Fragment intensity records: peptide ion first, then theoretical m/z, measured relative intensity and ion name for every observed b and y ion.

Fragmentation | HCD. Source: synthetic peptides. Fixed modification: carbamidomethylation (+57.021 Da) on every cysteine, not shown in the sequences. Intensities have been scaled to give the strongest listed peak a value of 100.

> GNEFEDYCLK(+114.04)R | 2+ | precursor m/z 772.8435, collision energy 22
- 172.072|26 = b2
- 175.119|38 = y1
- 301.114|55 = b3
- 417.257|19 = y2
- 448.183|20 = b4
- 530.341|16 = y3
- 577.225|15 = b5
- 622.790|46 = y8++
- 687.311|55 = y9++
- 690.372|54 = y4
- 692.252|26 = b6
- 744.333|29 = y10++
- 853.435|57 = y5
- 855.316|20 = b7
- 968.462|100 = y6
- 1097.504|89 = y7
- 1244.573|43 = y8
- 1370.568|18 = b10

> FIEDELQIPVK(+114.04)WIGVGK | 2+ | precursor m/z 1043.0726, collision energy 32
- 147.113|3 = y1
- 204.134|16 = y2
- 261.160|15 = b2
- 303.203|4 = y3
- 360.224|25 = y4
- 390.202|6 = b3
- 473.308|11 = y5
- 505.229|12 = b4
- 549.327|5 = y9++
- 634.272|22 = b5
- 659.388|18 = y6
- 747.356|12 = b6
- 875.415|17 = b7
- 901.525|10 = y7
- 988.499|6 = b8
- 1000.594|2 = y8
- 1097.647|100 = y9
- 1210.731|18 = y10
- 1338.789|12 = y11
- 1451.873|7 = y12

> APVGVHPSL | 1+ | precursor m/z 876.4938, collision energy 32
- 316.187|14 = y3
- 325.187|10 = b4
- 424.255|24 = b5
- 453.246|22 = y4
- 561.314|100 = b6
- 609.336|14 = y6
- 658.367|6 = b7
- 745.399|5 = b8
- 805.457|7 = y8

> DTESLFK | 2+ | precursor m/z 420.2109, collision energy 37
- 147.113|68 = y1
- 217.082|30 = b2
- 294.181|100 = y2
- 346.124|1 = b3
- 407.265|12 = y3
- 494.297|29 = y4
- 623.340|14 = y5
- 724.388|1 = y6

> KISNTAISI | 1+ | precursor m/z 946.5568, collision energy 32
- 219.134|4 = y2
- 242.186|6 = b2
- 329.218|9 = b3
- 332.218|2 = y3
- 443.261|13 = b4
- 544.309|18 = b5
- 615.346|71 = b6
- 705.378|2 = y7
- 728.430|100 = b7
- 815.462|29 = b8

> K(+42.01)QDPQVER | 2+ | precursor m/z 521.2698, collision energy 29
- 175.119|8 = y1
- 299.171|32 = b2
- 304.162|9 = y2
- 314.674|2 = y5++
- 403.230|6 = y3
- 414.198|26 = b3
- 531.289|2 = y4
- 628.341|100 = y5
- 639.310|2 = b5
- 738.378|3 = b6
- 743.368|60 = y6
- 867.421|1 = b7
- 871.427|16 = y7